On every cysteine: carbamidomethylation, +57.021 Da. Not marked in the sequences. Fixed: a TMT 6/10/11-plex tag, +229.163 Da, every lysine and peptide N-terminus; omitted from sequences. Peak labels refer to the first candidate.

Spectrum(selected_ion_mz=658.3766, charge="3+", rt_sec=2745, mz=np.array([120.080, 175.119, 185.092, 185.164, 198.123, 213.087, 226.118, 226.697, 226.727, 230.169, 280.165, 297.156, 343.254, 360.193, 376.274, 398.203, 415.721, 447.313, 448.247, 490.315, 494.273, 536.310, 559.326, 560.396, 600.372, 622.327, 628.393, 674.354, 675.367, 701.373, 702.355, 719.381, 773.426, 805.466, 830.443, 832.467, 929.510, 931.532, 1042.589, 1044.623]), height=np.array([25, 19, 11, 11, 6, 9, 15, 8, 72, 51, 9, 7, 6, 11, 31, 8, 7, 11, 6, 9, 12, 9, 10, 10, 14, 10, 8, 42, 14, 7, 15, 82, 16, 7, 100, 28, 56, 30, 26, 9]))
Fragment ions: y(1)+ 175.119; y(4)+ 494.273; y(5)+ 622.327; y(6)+ 719.381; y(6)++ 360.193; y(7)+ 832.467; y(8)+ 931.532; y(9)+ 1044.623; b(3)+ 559.326; b(4)+ 674.354; b(5)+ 773.426; b(6)+ 830.443; b(7)+ 929.510; b(8)+ 1042.589; y(6)-H2O+ 701.373; y(6)-NH3+ 702.355; PQ-CO internal 198.123; PQ internal 226.118; PQA internal 297.156; PQAT internal 398.203; imm(F) 120.080; cleaved tag 230.169; b(4)+ M+1 675.367
Candidates, best first:
1. SLEDVGVLVIPQATFR [0.99]
Mass error: -5.9 ppm | Backbone bonds with an ion: 11 of 15 | Neutral mass: 1972.108 Da | Order not fixed by the main ion series: S1-E3, A13-F15

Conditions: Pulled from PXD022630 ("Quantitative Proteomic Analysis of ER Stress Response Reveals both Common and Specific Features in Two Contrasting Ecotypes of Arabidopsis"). Origin (species): Arabidopsis thaliana. The sample: material: whole seedlings. enzyme=trypsin. Which instrument and fragmentation? Q Exactive and HCD.